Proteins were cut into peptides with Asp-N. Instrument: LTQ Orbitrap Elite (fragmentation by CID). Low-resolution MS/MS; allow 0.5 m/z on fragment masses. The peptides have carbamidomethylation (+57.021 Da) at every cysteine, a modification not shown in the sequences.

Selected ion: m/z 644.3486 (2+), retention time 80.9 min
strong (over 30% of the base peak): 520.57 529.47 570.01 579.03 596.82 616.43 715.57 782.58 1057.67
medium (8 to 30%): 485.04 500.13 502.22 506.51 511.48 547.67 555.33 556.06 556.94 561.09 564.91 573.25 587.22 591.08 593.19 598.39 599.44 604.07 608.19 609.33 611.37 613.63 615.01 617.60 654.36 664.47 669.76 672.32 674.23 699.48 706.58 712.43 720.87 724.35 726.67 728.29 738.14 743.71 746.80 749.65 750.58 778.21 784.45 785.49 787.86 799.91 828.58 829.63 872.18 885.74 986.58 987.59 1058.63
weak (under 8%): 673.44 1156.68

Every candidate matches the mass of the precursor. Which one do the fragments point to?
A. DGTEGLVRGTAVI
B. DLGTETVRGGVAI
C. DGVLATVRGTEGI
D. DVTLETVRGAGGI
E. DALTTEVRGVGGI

The peptide is DGTEGLVRGTAVI (A). Series b and y, matched ions: 12 for A, 7 for B, 4 for C, 3 for D and 4 for E.

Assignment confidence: 0.99
Fragment ions:
mz,ion
579.03,b12 2+
529.47,b11 2+
1057.67,b11
616.43,y6
715.57,y7
828.58,b8 or y8
885.74,y9
555.33,b6-H2O
1058.63,b11 13C
617.60,y6 13C
986.58,b10
987.59,b10 13C
672.32,b7
654.36,b7-H2O
573.25,b6
1156.68,b12